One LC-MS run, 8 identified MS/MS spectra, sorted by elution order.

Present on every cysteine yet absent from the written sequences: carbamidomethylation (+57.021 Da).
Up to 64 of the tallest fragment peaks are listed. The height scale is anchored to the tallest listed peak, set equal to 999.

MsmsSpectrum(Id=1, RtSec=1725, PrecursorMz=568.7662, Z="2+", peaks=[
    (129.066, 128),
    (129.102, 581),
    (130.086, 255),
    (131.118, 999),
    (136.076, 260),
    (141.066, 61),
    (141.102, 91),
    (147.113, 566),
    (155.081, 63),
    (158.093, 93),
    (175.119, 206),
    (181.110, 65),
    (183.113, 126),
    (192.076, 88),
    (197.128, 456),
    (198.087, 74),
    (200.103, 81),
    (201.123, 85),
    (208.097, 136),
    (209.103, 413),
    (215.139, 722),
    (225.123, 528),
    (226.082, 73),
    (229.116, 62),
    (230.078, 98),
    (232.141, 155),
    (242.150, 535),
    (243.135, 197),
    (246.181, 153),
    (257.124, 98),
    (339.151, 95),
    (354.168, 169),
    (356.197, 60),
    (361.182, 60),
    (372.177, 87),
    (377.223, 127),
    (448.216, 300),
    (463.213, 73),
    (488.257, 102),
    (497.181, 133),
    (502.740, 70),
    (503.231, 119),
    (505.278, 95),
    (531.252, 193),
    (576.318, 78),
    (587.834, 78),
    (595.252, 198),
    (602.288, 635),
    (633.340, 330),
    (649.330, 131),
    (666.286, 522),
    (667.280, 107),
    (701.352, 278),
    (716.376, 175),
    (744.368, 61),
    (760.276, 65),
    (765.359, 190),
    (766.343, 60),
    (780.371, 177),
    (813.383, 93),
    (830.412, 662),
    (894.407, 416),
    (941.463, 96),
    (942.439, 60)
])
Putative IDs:
1. ELEVAM(ox)SEGR, probability 99%
Calculated mass: 1135.5179 Da | Order not fixed by the main ion series: E1-L2
Peak assignments:
158.09 → y1-NH3
175.12 → y1
215.14 → a2
225.12 → b2-H2O
232.14 → y2
243.14 → b2
354.17 → b3-H2O
361.18 → y3
372.18 → b3
448.22 → y4
531.25 → y5-CH4SO
595.25 → y5
602.29 → y6-CH4SO
666.29 → y6
765.36 → y7
894.41 → y8
Probable co-eluting peptide: LQNM(ox)GAQMVK, charge 2, m/z 568.28; its peaks: y1 147.11, b2 242.15, y2 246.18, y3 377.22, b4 503.23, y4 505.28, y5 576.32, y6 633.34, y7 780.37

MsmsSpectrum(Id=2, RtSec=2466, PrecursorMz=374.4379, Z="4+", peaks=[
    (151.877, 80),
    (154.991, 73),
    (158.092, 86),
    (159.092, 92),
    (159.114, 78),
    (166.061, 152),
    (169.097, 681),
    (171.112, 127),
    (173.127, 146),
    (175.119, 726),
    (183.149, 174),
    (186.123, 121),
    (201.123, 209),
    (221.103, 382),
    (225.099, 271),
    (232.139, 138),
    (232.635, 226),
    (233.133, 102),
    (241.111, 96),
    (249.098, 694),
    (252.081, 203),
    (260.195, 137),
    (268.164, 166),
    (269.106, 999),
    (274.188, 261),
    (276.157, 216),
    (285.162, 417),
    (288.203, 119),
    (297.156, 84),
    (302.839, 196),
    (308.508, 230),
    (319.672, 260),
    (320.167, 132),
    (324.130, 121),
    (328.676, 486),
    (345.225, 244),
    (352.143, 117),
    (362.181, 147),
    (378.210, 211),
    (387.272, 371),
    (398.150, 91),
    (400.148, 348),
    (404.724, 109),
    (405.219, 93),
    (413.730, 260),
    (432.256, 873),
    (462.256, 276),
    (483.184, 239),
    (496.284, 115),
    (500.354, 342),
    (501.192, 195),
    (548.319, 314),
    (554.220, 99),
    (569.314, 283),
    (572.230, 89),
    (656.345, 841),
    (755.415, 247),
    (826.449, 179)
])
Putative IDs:
1. MHMTAPAVSHSLGR, probability 99%
Calculated mass: 1493.7231 Da | Order not fixed by the main ion series: M1-H2
Peak assignments:
158.09 → y1-NH3
169.10 → internal AP
171.11 → internal AV
173.13 → internal SL-CO
175.12 → y1
201.12 → internal SL
225.10 → internal SH
232.14 → y2
241.11 → a2
268.16 → internal PAV
269.11 → b2
276.16 → y8³⁺
285.16 → y5²⁺
308.51 → y9³⁺
319.67 → y6-H2O²⁺
320.17 → y6-NH3²⁺
328.68 → y6²⁺
345.23 → y3
378.21 → y7²⁺
400.15 → b3
404.72 → y8-H2O²⁺
405.22 → y8-NH3²⁺
413.73 → y8²⁺
432.26 → y4
462.26 → y9²⁺
483.18 → b4-H2O
501.19 → b4
554.22 → b5-H2O
569.31 → y5
572.23 → b5
656.35 → y6
755.42 → y7
826.45 → y8

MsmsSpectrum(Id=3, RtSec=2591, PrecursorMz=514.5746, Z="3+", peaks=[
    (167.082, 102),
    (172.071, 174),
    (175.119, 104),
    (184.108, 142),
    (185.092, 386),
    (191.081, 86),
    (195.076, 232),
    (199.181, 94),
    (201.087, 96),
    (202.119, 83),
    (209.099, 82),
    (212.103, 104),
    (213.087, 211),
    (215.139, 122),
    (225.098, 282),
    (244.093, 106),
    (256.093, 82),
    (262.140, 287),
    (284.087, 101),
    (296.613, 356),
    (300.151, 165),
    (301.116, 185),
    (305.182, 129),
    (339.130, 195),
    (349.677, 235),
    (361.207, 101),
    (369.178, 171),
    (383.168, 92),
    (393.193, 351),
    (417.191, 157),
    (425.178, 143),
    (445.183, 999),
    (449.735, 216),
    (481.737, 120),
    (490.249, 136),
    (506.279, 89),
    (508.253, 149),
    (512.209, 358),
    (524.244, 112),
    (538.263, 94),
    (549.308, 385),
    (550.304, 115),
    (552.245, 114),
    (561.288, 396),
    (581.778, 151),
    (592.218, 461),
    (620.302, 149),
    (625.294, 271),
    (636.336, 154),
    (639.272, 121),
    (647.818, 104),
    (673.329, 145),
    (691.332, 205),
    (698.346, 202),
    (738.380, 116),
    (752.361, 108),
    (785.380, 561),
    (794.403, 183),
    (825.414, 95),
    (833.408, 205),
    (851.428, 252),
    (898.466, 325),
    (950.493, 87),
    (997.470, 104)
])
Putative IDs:
1. HSGYM(ox)VGGTSPFGTK, probability 99%
Calculated mass: 1540.6980 Da | Order not fixed by the main ion series: H1-S2, G3-Y4, G8-T9, P11-F12, G13-K15
Peak assignments:
225.10 → b2
296.61 → b5²⁺
305.18 → y3
417.19 → a4
445.18 → b4
549.31 → y5
592.22 → b5
636.34 → y6
794.40 → y8
833.41 → y9-H2O
851.43 → y9
950.49 → y10
Probable co-eluting peptide: QTGNELLSHAEVDK, charge 3, m/z 514.26; its peaks: y2 262.14, y3 361.21, y4 490.25, y5 561.29, y6 698.35, y7 785.38, y8 898.47

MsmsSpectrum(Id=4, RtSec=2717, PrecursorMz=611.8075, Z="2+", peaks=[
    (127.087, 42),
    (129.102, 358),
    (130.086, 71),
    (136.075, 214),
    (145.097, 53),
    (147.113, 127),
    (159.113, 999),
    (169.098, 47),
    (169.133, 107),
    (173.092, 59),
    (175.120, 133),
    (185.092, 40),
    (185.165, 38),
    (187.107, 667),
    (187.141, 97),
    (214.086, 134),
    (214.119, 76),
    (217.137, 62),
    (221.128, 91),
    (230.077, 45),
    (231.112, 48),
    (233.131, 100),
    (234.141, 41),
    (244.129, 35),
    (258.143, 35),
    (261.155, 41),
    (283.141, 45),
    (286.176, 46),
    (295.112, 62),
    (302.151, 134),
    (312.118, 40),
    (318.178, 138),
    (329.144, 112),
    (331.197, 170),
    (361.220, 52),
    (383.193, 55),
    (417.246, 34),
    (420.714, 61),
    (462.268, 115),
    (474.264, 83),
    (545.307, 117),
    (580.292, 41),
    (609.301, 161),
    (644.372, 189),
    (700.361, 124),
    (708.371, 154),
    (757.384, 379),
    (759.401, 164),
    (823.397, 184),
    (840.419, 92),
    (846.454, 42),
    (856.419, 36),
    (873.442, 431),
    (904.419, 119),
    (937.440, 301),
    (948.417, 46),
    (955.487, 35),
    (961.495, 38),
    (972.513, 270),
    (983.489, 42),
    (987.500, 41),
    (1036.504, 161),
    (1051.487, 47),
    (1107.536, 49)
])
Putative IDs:
1. SVVNDVM(ox)TSVR, probability 99%
Calculated mass: 1221.6023 Da | Order not fixed by the main ion series: S1-V2, S9-V10
Peak assignments:
159.11 → a2
169.10 → b2-H2O
175.12 → y1
187.11 → b2
286.18 → b3
329.14 → internal VND
361.22 → y3
383.19 → b4-NH3
462.27 → y4
545.31 → y5-CH4SO
609.30 → y5
644.37 → y6-CH4SO
708.37 → y6
759.40 → y7-CH4SO
823.40 → y7
873.44 → y8-CH4SO
937.44 → y8
972.51 → y9-CH4SO
1036.50 → y9
Probable co-eluting peptide: ATFM(ox)GPEGVGNK, charge 2, m/z 612.29; its peaks: y1 147.11, b2 173.09, y2 261.16, y3 318.18, y4 417.25, y5 474.26, y7 700.36, y8 757.38, y9 904.42, y10 1051.49

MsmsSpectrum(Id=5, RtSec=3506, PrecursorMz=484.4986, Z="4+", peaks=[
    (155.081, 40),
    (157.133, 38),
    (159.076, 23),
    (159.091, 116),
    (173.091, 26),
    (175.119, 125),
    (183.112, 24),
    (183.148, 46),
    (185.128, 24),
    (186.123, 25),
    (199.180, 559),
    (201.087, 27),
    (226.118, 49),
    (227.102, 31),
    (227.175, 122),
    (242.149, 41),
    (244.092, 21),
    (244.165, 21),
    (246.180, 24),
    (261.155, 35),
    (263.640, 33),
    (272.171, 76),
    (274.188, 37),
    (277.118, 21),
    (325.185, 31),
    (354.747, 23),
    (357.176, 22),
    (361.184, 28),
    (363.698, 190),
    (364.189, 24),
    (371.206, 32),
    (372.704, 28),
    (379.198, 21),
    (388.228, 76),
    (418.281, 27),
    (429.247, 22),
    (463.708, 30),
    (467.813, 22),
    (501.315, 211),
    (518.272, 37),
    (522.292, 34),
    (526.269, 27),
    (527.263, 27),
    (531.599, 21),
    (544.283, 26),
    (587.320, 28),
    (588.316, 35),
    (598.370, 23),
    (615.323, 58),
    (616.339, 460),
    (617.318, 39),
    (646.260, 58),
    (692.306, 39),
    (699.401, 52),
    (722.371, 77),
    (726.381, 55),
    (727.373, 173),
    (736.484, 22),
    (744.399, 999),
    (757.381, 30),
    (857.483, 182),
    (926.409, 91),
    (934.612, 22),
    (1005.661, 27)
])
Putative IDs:
1. QTLPEQALKPHWDESR, probability 90%
Calculated mass: 1933.9646 Da | Order not fixed by the main ion series: Q1-L3, P4-K9, P10-S15
Peak assignments:
159.09 → W immonium
175.12 → y1
325.19 → b3-H2O
463.71 → y7²⁺
531.60 → y13³⁺
926.41 → y7
Probable co-eluting peptide: RATQSAIAEFEVK, charge 3, m/z 483.93; its peaks: y2 246.18, y4 522.29, b5 544.28, b6 615.32, y6 722.37

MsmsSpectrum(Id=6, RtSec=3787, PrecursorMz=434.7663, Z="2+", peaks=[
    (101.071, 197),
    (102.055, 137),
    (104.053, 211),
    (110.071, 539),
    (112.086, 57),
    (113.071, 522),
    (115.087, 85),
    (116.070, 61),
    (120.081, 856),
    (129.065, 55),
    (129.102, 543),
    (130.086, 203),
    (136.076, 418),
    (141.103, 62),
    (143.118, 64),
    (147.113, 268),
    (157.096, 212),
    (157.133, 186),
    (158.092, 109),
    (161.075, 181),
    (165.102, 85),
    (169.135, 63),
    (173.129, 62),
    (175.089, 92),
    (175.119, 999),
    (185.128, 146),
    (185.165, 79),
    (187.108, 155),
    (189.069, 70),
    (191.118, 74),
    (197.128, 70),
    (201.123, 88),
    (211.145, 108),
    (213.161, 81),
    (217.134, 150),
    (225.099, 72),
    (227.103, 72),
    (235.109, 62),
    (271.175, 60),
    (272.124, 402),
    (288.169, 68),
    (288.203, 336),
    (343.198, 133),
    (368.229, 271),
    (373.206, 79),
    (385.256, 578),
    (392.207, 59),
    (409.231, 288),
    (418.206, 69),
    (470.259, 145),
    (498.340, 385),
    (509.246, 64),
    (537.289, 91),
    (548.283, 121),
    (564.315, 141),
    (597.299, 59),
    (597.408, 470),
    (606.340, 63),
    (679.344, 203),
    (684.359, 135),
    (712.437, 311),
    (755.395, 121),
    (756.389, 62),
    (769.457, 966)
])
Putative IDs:
1. VGDVLPLR, probability 99%
Calculated mass: 867.5178 Da | Order not fixed by the main ion series: none
Peak assignments:
112.09 → R-NH3 immonium
129.10 → a2
157.10 → b2
158.09 → y1-NH3
175.12 → y1
185.17 → internal VL-CO
211.15 → internal LP
213.16 → internal VL
271.18 → y2-NH3
272.12 → b3
288.20 → y2
368.23 → y3-NH3
385.26 → y3
498.34 → y4
597.41 → y5
712.44 → y6
769.46 → y7

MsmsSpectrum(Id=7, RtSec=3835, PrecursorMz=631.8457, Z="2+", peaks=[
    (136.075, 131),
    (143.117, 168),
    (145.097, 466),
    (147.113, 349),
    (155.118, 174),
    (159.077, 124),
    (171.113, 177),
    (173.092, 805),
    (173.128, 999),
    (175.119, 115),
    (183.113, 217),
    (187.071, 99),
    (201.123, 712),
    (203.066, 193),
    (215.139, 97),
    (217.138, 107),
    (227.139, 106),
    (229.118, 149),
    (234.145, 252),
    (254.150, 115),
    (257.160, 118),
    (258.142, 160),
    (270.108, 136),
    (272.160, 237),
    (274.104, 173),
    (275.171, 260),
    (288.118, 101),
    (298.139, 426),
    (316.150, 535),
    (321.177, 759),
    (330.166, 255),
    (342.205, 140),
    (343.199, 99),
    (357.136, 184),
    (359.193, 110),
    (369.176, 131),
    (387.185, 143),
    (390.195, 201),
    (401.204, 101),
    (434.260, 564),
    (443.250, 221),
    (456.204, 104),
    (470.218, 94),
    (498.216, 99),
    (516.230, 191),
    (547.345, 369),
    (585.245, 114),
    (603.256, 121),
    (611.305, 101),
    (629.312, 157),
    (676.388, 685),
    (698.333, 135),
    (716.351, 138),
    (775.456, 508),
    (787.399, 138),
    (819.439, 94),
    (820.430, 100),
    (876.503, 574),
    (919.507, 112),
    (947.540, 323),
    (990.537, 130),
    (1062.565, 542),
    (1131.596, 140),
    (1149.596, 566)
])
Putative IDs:
1. LSDATVEIISSK, probability 99%
Calculated mass: 1261.6765 Da | Order not fixed by the main ion series: none
Peak assignments:
145.10 → internal AT-CO
147.11 → y1
159.08 → internal DA-CO
173.09 → internal AT
173.13 → a2
183.11 → b2-H2O
187.07 → internal DA
201.12 → b2
203.07 → internal SD
229.12 → internal VE
234.15 → y2
254.15 → internal ATV-H2O
270.11 → internal DAT-H2O
272.16 → internal ATV
274.10 → internal SDA
288.12 → internal DAT
298.14 → b3-H2O
316.15 → b3
321.18 → y3
330.17 → internal TVE
342.21 → internal VEI
359.19 → a4
369.18 → b4-H2O
387.19 → b4
401.20 → internal ATVE
434.26 → y4
443.25 → internal TVEI
547.35 → y5
676.39 → y6
698.33 → b7-H2O
716.35 → b7
775.46 → y7
876.50 → y8
947.54 → y9
1062.57 → y10
1131.60 → y11-H2O
1149.60 → y11

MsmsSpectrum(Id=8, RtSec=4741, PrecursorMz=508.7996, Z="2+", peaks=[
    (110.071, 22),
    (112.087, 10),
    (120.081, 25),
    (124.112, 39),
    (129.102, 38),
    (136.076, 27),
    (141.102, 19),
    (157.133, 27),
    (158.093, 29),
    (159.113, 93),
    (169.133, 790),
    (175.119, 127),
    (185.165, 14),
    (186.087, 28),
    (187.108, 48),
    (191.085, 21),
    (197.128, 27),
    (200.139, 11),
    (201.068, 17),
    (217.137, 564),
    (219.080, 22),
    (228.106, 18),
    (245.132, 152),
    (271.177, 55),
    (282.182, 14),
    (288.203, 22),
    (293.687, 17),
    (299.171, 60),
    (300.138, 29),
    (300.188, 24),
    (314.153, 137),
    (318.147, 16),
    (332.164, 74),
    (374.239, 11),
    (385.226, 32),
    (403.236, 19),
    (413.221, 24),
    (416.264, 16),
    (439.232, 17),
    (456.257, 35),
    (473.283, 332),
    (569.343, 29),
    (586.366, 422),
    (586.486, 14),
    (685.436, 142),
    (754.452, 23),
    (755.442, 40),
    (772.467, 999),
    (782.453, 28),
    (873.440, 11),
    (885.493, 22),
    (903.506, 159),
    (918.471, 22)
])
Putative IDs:
1. LMSVIGQLR, probability 99%
Calculated mass: 1015.5848 Da | Order not fixed by the main ion series: none
Peak assignments:
112.09 → R-NH3 immonium
158.09 → y1-NH3
159.11 → internal SV-CO
175.12 → y1
186.09 → internal GQ
187.11 → internal SV
191.09 → internal MS-CO
201.07 → internal MS-H2O
217.14 → a2
219.08 → internal MS
245.13 → b2
271.18 → y2-NH3
288.20 → y2
293.69 → y5²⁺
299.17 → internal IGQ
300.14 → internal MSV-H2O
314.15 → b3-H2O
318.15 → internal MSV
332.16 → b3
413.22 → b4-H2O
416.26 → y3
456.26 → y4-NH3
473.28 → y4
569.34 → y5-NH3
586.37 → y5
685.44 → y6
754.45 → y7-H2O
755.44 → y7-NH3
772.47 → y7
885.49 → y8-H2O
903.51 → y8

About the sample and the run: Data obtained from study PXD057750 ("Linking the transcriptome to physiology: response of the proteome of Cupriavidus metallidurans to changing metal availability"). Material from Cupriavidus metallidurans CH34 was analysed. Sample conditions: medium: Tris-buffered mineral salt medium with sodium gluconate. The proteins underwent trypsin digestion. Instrument and fragmentation method: Orbitrap Exploris 480, HCD.